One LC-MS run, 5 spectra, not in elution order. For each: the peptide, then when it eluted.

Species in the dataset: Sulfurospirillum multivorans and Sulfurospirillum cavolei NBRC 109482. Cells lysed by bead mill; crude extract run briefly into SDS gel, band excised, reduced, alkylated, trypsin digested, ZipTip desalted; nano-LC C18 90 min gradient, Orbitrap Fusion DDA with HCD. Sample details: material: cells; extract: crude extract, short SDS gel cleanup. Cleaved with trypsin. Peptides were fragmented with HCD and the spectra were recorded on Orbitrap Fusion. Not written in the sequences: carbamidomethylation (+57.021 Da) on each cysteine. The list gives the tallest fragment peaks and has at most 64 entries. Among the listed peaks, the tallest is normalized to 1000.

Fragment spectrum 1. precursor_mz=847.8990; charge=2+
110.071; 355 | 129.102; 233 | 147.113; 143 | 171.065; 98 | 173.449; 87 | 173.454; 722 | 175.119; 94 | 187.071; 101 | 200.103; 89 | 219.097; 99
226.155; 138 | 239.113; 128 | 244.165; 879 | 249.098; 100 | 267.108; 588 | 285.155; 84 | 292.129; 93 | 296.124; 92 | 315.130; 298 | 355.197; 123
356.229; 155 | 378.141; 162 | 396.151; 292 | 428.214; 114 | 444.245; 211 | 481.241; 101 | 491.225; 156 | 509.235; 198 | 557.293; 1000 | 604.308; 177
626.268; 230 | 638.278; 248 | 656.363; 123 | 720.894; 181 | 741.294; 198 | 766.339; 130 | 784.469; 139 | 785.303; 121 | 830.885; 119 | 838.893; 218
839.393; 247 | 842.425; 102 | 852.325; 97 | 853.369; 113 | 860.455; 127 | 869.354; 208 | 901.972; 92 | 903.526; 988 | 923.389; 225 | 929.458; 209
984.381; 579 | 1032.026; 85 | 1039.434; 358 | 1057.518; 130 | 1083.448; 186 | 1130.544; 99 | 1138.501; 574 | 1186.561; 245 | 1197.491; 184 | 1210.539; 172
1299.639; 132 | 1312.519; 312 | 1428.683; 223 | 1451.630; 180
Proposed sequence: HEEIEQSGEVPSEPK
Confidence: confident, 99%
Peak labels:
- 110.071: immonium H
- 129.102: y1-H2O
- 147.113: y1
- 187.071: int. GE
- 226.155: y2-H2O
- 239.113: a2
- 244.165: y2
- 249.098: b2-H2O
- 267.108: b2
- 355.197: y3-H2O
- 378.141: b3-H2O
- 396.151: b3
- 481.241: a4
- 491.225: b4-H2O
- 509.235: b4
- 557.293: y5
- 638.278: b5
- 656.363: y6
- 766.339: b6
- 838.893: precursor-H2O++
- 839.393: precursor-H2O++ isotope
- 842.425: y8
- 853.369: b7
- 929.458: y9
- 1039.434: b9
- 1057.518: y10
- 1138.501: b10
- 1186.561: y11
- 1299.639: y12
- 1428.683: y13
- 1451.630: b13
RT: 25.6 min

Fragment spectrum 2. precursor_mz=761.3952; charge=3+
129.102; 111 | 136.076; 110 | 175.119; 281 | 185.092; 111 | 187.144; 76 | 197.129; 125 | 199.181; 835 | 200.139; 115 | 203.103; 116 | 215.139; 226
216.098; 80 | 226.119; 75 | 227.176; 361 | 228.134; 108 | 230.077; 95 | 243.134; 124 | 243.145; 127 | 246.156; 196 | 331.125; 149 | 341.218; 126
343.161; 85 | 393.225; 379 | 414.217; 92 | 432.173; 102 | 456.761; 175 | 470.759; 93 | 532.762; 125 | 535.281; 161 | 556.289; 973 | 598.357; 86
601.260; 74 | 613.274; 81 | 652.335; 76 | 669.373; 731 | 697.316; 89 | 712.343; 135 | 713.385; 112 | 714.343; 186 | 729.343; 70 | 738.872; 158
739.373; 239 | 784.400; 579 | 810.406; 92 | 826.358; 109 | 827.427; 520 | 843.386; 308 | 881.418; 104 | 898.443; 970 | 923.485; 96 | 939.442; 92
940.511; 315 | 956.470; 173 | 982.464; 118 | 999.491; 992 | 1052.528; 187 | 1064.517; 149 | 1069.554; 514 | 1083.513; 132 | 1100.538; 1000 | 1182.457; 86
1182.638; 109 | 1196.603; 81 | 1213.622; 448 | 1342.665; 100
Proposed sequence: LINKEDNLELTTNDIYFAR
Confidence: confident, 99%
Peak labels:
- 136.076: immonium Y
- 175.119: y1
- 185.092: int. TT-H2O
- 187.144: int. LT-CO
- 197.129: int. LT-H2O
- 199.181: a2
- 200.139: int. IN-CO
- 203.103: int. TT
- 215.139: int. LT
- 216.098: int. TN
- 227.176: b2
- 228.134: int. IN
- 230.077: int. DN
- 243.134: int. LE
- 243.145: int. NK
- 246.156: y2
- 331.125: int. TND
- 341.218: b3
- 343.161: int. DNL
- 393.225: y3
- 414.217: b7++
- 432.173: int. TTND
- 470.759: b8++
- 535.281: b9++
- 556.289: y4
- 598.357: b5
- 669.373: y5
- 713.385: b6
- 784.400: y6
- 810.406: b7-NH3
- 827.427: b7
- 881.418: y7-NH3
- 898.443: y7
- 923.485: b8-NH3
- 940.511: b8
- 982.464: y8-NH3
- 999.491: y8
- 1052.528: b9-NH3
- 1069.554: b9
- 1083.513: y9-NH3
- 1100.538: y9
- 1182.638: b10
- 1196.603: y10-NH3
- 1213.622: y10
- 1342.665: y11
RT: 58.9 min

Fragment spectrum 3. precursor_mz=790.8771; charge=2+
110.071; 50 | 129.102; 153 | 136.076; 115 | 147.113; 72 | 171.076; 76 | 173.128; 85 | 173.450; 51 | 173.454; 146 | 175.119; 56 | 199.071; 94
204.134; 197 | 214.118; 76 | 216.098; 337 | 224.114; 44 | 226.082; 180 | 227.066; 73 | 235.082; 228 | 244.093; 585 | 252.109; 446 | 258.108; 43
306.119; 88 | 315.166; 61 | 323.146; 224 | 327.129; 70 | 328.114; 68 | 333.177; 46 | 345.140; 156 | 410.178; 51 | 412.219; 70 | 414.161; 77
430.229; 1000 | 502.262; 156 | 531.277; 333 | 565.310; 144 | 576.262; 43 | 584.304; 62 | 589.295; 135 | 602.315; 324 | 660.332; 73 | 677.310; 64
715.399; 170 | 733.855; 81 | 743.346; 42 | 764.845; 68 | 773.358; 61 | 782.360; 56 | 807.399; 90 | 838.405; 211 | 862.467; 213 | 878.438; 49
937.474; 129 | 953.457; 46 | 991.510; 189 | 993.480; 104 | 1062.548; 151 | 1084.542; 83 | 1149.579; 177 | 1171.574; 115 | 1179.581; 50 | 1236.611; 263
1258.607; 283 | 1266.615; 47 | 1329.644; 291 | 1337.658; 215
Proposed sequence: NETSSAEFIATPEGK
Confidence: confident, 99%
Peak labels:
- 129.102: y1-H2O
- 147.113: y1
- 204.134: y2
- 216.098: a2
- 226.082: b2-H2O
- 227.066: b2-NH3
- 244.093: b2
- 315.166: y3-H2O
- 327.129: b3-H2O
- 328.114: b3-NH3
- 333.177: y3
- 345.140: b3
- 412.219: y4-H2O
- 414.161: b4-H2O
- 430.229: y4
- 531.277: y5
- 584.304: y6-H2O
- 602.315: y6
- 660.332: y13-H2O++
- 715.399: y7
- 733.855: y14++
- 782.360: precursor-NH3++
- 862.467: y8
- 991.510: y9
- 1062.548: y10
- 1149.579: y11
- 1236.611: y12
- 1337.658: y13
RT: 38.1 min

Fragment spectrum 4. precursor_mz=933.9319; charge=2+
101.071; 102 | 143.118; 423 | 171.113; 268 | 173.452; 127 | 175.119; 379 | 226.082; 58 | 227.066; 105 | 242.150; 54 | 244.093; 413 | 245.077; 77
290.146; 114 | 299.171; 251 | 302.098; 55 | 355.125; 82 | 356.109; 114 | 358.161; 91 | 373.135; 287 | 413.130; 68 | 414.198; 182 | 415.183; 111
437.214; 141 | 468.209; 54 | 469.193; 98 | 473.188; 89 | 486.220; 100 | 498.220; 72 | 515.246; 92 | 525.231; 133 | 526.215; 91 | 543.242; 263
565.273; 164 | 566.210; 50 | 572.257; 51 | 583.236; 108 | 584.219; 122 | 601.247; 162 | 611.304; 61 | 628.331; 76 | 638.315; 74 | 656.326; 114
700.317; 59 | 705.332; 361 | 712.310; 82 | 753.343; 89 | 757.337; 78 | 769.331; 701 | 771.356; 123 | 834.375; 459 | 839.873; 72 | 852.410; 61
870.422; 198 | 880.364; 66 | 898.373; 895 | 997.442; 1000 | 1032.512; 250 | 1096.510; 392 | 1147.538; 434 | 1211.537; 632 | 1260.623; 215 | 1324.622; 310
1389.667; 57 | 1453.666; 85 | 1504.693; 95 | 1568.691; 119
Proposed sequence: GIQDELDVVEGM[Oxidation]QFDR
Confidence: confident, 99%
Peak labels:
- 101.071: immonium Q
- 143.118: a2
- 171.113: b2
- 175.119: y1
- 227.066: int. DE-H2O
- 242.150: int. IQ
- 244.093: int. QD
- 245.077: int. DE
- 290.146: y2
- 299.171: b3
- 355.125: int. QDE-H2O
- 358.161: int. DEL
- 373.135: int. QDE
- 414.198: b4
- 437.214: y3
- 473.188: int. DELD
- 486.220: int. IQDE
- 515.246: a5
- 525.231: b5-H2O
- 526.215: b5-NH3
- 543.242: b5
- 565.273: y4
- 628.331: a6
- 638.315: b6-H2O
- 656.326: b6
- 705.332: y6-CH4SO
- 712.310: y5
- 753.343: b7-H2O
- 769.331: y6
- 771.356: b7
- 834.375: y7-CH4SO
- 839.873: y14-H2O++
- 852.410: b8-H2O
- 870.422: b8
- 880.364: y7-H2O
- 898.373: y7
- 997.442: y8
- 1032.512: y9-CH4SO
- 1096.510: y9
- 1147.538: y10-CH4SO
- 1211.537: y10
- 1260.623: y11-CH4SO
- 1324.622: y11
- 1389.667: y12-CH4SO
- 1453.666: y12
- 1504.693: y13-CH4SO
- 1568.691: y13
RT: 66.2 min

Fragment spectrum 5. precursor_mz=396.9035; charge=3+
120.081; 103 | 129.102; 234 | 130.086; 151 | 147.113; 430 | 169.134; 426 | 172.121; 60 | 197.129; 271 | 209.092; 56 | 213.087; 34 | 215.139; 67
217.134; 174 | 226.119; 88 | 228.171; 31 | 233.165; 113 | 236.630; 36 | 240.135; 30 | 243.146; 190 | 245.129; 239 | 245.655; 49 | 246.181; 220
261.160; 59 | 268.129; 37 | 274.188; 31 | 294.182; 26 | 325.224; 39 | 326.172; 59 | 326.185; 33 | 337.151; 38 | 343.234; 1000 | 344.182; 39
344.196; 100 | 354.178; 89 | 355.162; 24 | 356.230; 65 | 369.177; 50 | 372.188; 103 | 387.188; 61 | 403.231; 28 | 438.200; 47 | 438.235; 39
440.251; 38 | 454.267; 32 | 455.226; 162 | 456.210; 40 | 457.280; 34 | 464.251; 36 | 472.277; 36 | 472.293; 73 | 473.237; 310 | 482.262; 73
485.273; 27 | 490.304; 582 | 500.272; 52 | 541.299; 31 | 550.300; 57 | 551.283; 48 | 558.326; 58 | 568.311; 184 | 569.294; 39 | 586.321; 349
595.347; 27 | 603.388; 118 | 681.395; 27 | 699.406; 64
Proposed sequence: NKETLIFPVK
Confidence: confident, 99%
Peak labels:
- 120.081: immonium F
- 129.102: y1-H2O
- 130.086: y1-NH3
- 147.113: y1
- 169.134: int. PV-CO
- 172.121: y3++
- 197.129: int. PV
- 215.139: int. TL
- 217.134: int. FP-CO
- 226.119: b2-NH3
- 228.171: y2-H2O
- 233.165: int. IF-CO
- 243.146: b2
- 245.129: int. FP
- 245.655: y4++
- 246.181: y2
- 261.160: int. IF
- 325.224: y3-H2O
- 326.172: int. ETL-H2O
- 343.234: y3
- 344.182: int. ETL
- 344.196: a3
- 354.178: b3-H2O
- 355.162: b3-NH3
- 372.188: b3
- 455.226: b4-H2O
- 456.210: b4-NH3
- 457.280: int. IFPV
- 472.277: int. KETL
- 472.293: y4-H2O
- 473.237: b4
- 490.304: y4
- 558.326: a5
- 568.311: b5-H2O
- 569.294: b5-NH3
- 586.321: b5
- 603.388: y5
- 681.395: b6-H2O
- 699.406: b6
RT: 39.1 min